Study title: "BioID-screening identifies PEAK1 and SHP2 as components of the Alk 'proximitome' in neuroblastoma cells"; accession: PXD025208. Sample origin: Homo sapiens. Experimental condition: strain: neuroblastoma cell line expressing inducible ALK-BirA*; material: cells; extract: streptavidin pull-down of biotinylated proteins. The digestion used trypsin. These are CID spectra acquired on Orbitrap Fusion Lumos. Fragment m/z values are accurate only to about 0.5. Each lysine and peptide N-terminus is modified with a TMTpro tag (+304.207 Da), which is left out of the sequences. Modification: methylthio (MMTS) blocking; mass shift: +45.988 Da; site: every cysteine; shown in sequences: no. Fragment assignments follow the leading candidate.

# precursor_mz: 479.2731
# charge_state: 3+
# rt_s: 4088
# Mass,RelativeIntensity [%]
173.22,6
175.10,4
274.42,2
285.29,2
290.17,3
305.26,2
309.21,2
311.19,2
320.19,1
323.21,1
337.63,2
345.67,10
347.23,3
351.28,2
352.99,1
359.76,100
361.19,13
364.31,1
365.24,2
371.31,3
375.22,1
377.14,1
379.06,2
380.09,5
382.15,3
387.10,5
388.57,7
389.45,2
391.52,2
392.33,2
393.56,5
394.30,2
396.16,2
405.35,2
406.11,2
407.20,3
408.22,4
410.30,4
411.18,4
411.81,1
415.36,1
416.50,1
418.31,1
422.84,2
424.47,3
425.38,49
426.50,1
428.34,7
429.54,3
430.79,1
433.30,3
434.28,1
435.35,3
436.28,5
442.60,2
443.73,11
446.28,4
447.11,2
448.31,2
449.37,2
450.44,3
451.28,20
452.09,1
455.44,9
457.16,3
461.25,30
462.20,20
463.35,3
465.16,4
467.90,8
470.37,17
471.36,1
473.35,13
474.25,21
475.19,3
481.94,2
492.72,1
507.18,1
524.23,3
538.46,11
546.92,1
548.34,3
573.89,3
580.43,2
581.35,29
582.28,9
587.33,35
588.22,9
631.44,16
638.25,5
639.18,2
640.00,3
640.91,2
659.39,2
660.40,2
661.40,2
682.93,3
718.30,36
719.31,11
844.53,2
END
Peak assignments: 175.10 [y1] | 290.17 [y2] | 359.76 [y6(2+) or b3(2+)] | 361.19 [y3] | 425.38 [b4(2+)] | 428.34 [y7(2+)] | 474.25 [y4] | 475.19 [y4 iso1] | 481.94 [b5(2+)] | 538.46 [b6(2+)] | 573.89 [b7(2+)] | 581.35 [b2] | 582.28 [b2 iso1] | 587.33 [y5] | 588.22 [y5 iso1] | 631.44 [b8(2+)] | 718.30 [y6] | 719.31 [y6 iso1]
Sequences that fit:
1) YLHMLLADR (0.99)
Theoretical neutral mass: 1434.7978 Da
Mass error: -0.2 ppm
Backbone bonds with an ion: 7 of 8
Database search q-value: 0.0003
From protein: Sorting nexin-29 (SNX29, Q8TEQ0)
Position in protein: 131-139